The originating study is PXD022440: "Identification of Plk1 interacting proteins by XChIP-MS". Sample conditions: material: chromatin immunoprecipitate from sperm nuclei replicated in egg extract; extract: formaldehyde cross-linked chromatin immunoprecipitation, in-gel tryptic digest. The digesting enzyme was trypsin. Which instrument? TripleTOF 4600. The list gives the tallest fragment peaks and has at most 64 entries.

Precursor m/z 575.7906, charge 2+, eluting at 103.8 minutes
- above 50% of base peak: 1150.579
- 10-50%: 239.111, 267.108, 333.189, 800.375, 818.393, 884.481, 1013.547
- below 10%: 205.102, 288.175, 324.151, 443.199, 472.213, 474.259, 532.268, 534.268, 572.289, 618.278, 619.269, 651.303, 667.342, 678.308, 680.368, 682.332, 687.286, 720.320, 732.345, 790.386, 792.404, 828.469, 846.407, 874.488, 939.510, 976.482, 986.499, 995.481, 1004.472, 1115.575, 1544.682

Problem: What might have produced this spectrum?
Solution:
1. HEGFFSLWK (prob. 0.99)

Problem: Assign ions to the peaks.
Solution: 239.111 a(2), 267.108 b(2), 333.189 y(2), 618.278 b(5), 680.368 y(5), 687.286 b(6)-H2O, 800.375 b(7)-H2O, 818.393 b(7), 884.481 y(7), 976.482 a(8), 995.481 y(8)-H2O, 1004.472 b(8), 1150.579 precursor

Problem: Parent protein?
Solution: Mitochondrial 2-oxoglutarate/malate carrier protein (slc25a11.L, Q0IH35), residues 263 to 271 (other genes whose proteins hold it: 1).

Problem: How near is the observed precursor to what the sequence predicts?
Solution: The m/z calculates to 575.7876, so the error is +5.1 ppm.

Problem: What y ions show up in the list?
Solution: y2, y5 and y7.